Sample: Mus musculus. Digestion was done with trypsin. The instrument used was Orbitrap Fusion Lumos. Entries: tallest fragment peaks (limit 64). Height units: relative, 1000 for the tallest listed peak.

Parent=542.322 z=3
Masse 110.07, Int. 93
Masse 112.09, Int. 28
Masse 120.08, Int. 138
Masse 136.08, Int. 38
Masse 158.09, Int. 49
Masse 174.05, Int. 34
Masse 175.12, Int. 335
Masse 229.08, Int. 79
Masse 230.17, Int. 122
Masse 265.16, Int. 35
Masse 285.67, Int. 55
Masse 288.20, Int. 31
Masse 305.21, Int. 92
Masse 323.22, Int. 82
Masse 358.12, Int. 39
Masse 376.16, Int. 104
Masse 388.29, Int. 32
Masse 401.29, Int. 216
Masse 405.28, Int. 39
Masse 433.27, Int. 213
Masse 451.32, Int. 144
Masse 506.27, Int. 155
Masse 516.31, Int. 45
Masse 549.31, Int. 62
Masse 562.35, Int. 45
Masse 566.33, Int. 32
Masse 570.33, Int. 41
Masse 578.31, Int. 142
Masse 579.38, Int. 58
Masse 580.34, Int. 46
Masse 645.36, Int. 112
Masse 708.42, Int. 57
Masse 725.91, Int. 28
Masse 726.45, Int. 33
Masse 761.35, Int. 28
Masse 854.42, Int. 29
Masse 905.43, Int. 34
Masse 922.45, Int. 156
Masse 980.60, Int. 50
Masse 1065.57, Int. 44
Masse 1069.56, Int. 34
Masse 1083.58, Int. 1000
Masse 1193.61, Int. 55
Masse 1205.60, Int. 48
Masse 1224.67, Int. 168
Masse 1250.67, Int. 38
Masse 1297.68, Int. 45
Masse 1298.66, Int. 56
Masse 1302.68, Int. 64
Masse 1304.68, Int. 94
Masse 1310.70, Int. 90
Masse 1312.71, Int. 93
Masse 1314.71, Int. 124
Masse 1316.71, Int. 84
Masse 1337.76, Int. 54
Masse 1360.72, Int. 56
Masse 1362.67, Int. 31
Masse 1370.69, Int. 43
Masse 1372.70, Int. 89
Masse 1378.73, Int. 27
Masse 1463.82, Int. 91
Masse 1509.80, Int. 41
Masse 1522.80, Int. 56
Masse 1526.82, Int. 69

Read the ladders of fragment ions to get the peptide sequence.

Precursor neutral mass is 1623.944 Da (m/z 542.322, charge state 3+).

y series, C-terminal residue first, counted from water plus a proton (19.018):
y1 175.12: +156.10 = R
y2 288.20: +113.08 = L/I
y3 401.29: +113.09 = L/I
y4 516.31: +115.02 = D
y5 645.36: +129.05 = E
MH+ minus the last y ion: 979.59 = residues not identified by this step

In the b series, reading runs from the N-terminus and begins at a proton (1.007):
b1 433.27: +432.26 = Q with the terminal +304.21
b3 980.60: +547.33 = a mass that would fit D + K(+304.21)
b5 1224.67: +244.07 = a mass that would fit D + E, or M(+15.99) + P
b6 1337.76: +113.09 = L/I
Whole peptide (MH+, less water) minus the last b ion: 269.18 = a mass that would fit L/I + R

Result: (tmtpro)-Q<547.33>EDLLR, incomplete where a mass is shown. L = Leu or Ile.

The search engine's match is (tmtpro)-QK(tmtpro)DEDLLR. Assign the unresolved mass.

K(tmtpro)D weighs 547.329, for the gap of 547.33.
Total: 1623.944 Da calculated, 1623.944 Da from the precursor.

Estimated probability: 99%
Matched peaks: y1 at 175.12 | y3 at 401.29 | b1 at 433.27 | b5 at 1224.67 | y5 at 645.36 | cleaved tag at 305.21 | b6 at 1337.76 | b3 at 980.60 | y1-NH3 at 158.09 | y4 at 516.31 | y2 at 288.20 | imm. R-NH3 at 112.09